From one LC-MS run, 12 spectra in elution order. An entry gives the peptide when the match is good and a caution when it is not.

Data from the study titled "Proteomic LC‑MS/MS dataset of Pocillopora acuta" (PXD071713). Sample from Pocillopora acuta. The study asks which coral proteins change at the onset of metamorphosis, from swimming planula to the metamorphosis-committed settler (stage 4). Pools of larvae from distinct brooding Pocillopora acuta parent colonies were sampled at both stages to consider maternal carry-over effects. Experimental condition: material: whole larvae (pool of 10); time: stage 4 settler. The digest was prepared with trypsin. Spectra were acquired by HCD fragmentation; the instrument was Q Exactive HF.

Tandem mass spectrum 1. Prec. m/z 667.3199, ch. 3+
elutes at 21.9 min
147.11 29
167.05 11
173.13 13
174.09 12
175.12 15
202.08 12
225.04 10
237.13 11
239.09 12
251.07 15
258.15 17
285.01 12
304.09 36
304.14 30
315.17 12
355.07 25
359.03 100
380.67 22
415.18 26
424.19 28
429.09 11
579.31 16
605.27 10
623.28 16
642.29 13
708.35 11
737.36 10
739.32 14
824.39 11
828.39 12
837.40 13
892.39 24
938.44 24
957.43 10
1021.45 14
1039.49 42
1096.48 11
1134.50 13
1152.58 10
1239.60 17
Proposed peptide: VDHEAAHSLTTEEGFVEK isolated at M+1
Confidence: almost certain
Modified residues: none
Peak identities:
y9: 1039.49
y1: 147.11
b8 2+: 424.19
b8-H2O 2+: 415.18
y8: 938.44
b7 2+: 380.67
y11: 1239.60
y2-H2O: 258.15
y5: 579.31
b6: 623.28
b14 2+: 739.32
y7: 837.40
y6: 708.35
y15 2+: 824.39
y10: 1152.58
b6-H2O: 605.27

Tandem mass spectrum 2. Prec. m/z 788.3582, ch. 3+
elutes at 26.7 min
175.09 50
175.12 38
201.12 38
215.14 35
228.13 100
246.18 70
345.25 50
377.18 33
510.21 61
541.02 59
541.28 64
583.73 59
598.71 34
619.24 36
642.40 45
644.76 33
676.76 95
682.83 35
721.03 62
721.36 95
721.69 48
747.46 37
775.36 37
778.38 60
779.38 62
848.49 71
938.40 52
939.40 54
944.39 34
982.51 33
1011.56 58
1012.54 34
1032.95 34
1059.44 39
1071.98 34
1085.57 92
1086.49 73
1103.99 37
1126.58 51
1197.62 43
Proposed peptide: GVAASHDHEDM[Oxidation]ADYTSW[Oxidation]IVVK
Confidence: more likely than not
Peak identities:
b3: 228.13
b13 2+: 676.76
y7: 848.49
y2: 246.18
b10 2+: 510.21
b11 2+: 583.73
y8: 1011.56
y9: 1126.58
y3: 345.25
y10: 1197.62
b19 2+: 1059.44
b8: 775.36
y19 2+: 1103.99
b12 2+: 619.24
y17 2+: 1032.95
y19-CH4SO 2+: 1071.98

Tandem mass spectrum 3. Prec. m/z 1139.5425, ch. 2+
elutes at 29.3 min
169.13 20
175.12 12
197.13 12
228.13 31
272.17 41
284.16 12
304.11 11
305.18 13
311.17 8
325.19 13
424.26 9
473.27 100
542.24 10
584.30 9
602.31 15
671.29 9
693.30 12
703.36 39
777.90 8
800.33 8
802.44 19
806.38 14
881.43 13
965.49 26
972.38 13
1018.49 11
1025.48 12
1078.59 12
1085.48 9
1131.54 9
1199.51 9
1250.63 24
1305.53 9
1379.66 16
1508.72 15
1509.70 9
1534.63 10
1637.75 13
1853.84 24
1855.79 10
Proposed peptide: INPVSEEEEGDIYVTEPATGK isolated at M+1
Confidence: almost certain
Modified residues: none
Peak identities:
y5: 473.27
y7: 703.36
b2: 228.13
y9: 965.49
y17: 1853.84
y12: 1250.63
internal PV-CO: 169.13
y8: 802.44
y13: 1379.66
y6: 602.31
y14: 1508.72
b3: 325.19
y3: 305.18
y15: 1637.75
internal PVS: 284.16
y19 2+: 1025.48
y10: 1078.59
internal PV: 197.13
internal PVSEE: 542.24
b11: 1199.51
b4: 424.26
internal PVSEEE: 671.29
y6-H2O: 584.30
internal NPV: 311.17

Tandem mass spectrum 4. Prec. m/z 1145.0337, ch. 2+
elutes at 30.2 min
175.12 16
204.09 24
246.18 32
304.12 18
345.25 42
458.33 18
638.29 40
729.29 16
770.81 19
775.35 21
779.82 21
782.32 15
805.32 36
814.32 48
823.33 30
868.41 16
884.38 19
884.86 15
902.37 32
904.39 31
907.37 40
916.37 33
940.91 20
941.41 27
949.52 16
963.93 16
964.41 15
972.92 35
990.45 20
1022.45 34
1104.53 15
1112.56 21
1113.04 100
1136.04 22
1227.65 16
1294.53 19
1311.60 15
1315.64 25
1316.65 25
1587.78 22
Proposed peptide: GVAASHDHEGM[Oxidation]ADYTSWIVVK
Confidence: more likely than not
Peak identities:
p-CH4SO 2+: 1113.04
b16-H2O 2+: 814.32
y3: 345.25
b7: 638.29
b17-H2O 2+: 907.37
b18 2+: 972.92
b19 2+: 1022.45
b17 2+: 916.37
y2: 246.18
b9: 904.39
b16 2+: 823.33
p-H2O 2+: 1136.04
y14-CH4SO: 1587.78
b8: 775.35
b15 2+: 779.82
b15-H2O 2+: 770.81
y4: 458.33
b14 2+: 729.29

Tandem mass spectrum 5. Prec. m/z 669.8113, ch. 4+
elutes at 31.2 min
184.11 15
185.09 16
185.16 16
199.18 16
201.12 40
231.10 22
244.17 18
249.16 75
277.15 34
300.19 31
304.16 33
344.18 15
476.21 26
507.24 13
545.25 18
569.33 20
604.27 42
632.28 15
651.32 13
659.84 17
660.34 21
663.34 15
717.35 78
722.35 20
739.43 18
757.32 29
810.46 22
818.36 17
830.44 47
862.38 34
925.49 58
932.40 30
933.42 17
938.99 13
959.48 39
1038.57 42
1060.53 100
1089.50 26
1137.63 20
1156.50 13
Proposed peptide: QTPFKYDAPINENSHNWYMYR isolated at M+2
Confidence: highly likely
Modified residues: none
Peak identities:
y13 2+: 862.38
y6: 932.40
y11 2+: 757.32
y5: 818.36
y4: 632.28
y8: 1156.50

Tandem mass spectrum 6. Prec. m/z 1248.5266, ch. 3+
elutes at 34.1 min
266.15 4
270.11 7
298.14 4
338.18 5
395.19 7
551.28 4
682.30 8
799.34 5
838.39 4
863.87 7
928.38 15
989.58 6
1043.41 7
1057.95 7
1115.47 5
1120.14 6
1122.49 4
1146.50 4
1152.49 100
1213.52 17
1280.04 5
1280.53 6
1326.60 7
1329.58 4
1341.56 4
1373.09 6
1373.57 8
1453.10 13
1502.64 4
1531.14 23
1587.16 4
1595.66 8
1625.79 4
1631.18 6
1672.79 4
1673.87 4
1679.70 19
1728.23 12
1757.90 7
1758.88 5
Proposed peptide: GTEPPAEGVC[Carbamidomethyl]SVEAEDRNDC[Carbamidomethyl]GWIGIDEATC[Carbamidomethyl]EYR isolated at M+1
Confidence: almost certain
Modified residues: carbamidomethylation on C10, carbamidomethylation on C20 and carbamidomethylation on C30
Peak identities:
y30 3+: 1152.49
y26 2+: 1531.14
y29 2+: 1679.70
y10: 1213.52
y7: 928.38
y24 2+: 1453.10
y30 2+: 1728.23
y27 2+: 1595.66
b7: 682.30
y17 2+: 1057.95
internal EPPA: 395.19
y11: 1326.60
y8: 1043.41
b3-H2O: 270.11
y23 2+: 1373.09
y28 2+: 1631.18
y18 2+: 1115.47
y21 2+: 1280.04
y2: 338.18
y6: 799.34
internal PPA: 266.15
internal PPAEGV: 551.28
b9: 838.39
y25 2+: 1502.64
y27-NH3 2+: 1587.16
internal PAE: 298.14

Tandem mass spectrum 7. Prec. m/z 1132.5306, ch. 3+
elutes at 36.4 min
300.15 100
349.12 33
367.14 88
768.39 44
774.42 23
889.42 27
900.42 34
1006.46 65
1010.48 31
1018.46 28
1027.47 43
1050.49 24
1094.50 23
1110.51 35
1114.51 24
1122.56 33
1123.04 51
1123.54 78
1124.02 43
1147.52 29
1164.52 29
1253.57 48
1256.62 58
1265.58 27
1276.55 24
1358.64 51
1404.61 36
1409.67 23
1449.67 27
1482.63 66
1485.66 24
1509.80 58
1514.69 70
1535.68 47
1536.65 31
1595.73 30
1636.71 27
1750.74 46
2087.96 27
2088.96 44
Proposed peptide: DNHPNTPLPSGAHFSNLIGC[Carbamidomethyl]THGSDYIMWR isolated at M+1
Confidence: highly likely
Modified residues: carbamidomethylation on C20
Peak identities:
b3: 367.14
y27 2+: 1514.69
y12: 1482.63
y24 2+: 1358.64
y22 2+: 1253.57
y5: 768.39
y19-H2O 2+: 1124.02
y8: 1027.47
b17 2+: 900.42
b3-H2O: 349.12
y13: 1595.73
y9: 1164.52
y9-NH3: 1147.52
b8: 889.42
y10: 1265.58

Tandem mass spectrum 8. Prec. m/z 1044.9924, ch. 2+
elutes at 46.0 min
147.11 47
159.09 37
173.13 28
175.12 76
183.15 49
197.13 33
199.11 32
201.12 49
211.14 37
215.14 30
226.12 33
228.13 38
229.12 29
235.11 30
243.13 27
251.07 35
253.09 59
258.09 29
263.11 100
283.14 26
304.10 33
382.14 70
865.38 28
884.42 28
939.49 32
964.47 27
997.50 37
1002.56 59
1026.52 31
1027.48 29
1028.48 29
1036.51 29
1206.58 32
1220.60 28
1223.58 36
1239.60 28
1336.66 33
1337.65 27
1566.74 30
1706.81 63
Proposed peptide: DHEPC[Carbamidomethyl]IIFMDEIDAIGGR isolated at M+1
Confidence: about even
Peak identities:
y1: 175.12
b3: 382.14
y15: 1706.81
b2: 253.09
internal IGG: 228.13
y11: 1223.58
y12: 1336.66
b7: 865.38

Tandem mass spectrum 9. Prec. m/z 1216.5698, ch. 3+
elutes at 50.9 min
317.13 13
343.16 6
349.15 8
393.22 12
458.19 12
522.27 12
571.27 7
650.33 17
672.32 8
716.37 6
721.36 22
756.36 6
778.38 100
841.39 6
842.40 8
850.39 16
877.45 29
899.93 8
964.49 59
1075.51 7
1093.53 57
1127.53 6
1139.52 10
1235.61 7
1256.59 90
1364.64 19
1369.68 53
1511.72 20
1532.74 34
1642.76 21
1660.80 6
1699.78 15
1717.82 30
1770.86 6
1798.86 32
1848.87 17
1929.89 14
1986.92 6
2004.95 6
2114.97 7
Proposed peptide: no peptide assigned

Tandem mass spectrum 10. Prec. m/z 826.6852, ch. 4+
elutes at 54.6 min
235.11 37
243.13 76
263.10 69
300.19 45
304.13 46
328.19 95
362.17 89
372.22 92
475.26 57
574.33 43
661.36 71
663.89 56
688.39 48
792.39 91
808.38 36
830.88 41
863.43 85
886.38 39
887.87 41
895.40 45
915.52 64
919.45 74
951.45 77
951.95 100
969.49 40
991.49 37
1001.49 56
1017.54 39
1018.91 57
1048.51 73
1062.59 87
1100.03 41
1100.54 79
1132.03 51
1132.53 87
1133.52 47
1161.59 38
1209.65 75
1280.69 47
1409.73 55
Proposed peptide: SVLAAVETPIEEGLKIEAYQLGQAMSTTPGAK isolated at M+1
Confidence: highly likely
Modified residues: none
Peak identities:
y4: 372.22
y8: 792.39
y9: 863.43
y11: 1048.51
y7: 661.36
b14: 1409.73
b3: 300.19
y6: 574.33
y12: 1161.59
y10: 991.49

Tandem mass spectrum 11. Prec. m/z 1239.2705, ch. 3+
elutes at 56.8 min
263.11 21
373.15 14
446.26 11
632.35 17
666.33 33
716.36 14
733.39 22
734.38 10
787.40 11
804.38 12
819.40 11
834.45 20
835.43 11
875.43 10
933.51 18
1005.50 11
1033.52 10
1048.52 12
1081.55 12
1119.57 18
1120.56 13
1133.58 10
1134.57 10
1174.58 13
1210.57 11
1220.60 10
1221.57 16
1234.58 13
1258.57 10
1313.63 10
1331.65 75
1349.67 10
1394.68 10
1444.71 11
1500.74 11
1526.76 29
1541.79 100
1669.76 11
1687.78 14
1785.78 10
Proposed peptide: GTLFTN[Deamidated]VAQTGDGDFYWEGLPLPDADVTTWLGEK isolated at M+1
Confidence: about even
Competing matches: GTLFTNVAQTGDGDFYWEGLPLPDADVTTWLGEK isolated at M+2, less likely
Either deamidation, or the instrument picked a heavier isotope.
Peak identities (top candidate):
y14: 1541.79
y12: 1331.65
y12 2+: 666.33
y6: 733.39
y7: 834.45
y8: 933.51
y10: 1119.57
y5: 632.35
internal WEG: 373.15
b7-H2O: 716.36
y11: 1234.58
y9: 1048.52
y13: 1444.71
b8-H2O: 787.40
y18-NH3 2+: 1005.50
y4: 446.26
b7: 734.38
y12-H2O: 1313.63

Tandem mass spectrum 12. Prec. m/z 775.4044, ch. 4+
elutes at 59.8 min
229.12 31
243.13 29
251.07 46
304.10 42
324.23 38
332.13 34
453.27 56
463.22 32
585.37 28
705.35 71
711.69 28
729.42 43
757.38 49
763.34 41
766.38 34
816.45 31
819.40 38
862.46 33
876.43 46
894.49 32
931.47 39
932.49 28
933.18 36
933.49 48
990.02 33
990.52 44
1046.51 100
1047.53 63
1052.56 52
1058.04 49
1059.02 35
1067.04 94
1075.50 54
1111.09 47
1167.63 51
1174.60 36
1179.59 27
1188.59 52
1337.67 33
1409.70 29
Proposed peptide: GELDSFLIEITKDILAYKDSDGSPLVEK isolated at M+3
Confidence: highly likely
Modified residues: none
Peak identities:
y10: 1046.51
y21 2+: 1167.63
y20 2+: 1111.09
y18 2+ M+1: 990.52
y7: 729.42
y9: 931.47
y11: 1174.60
y12: 1337.67
y18 2+: 990.02
y24 3+: 894.49
y22 3+: 816.45
y5: 585.37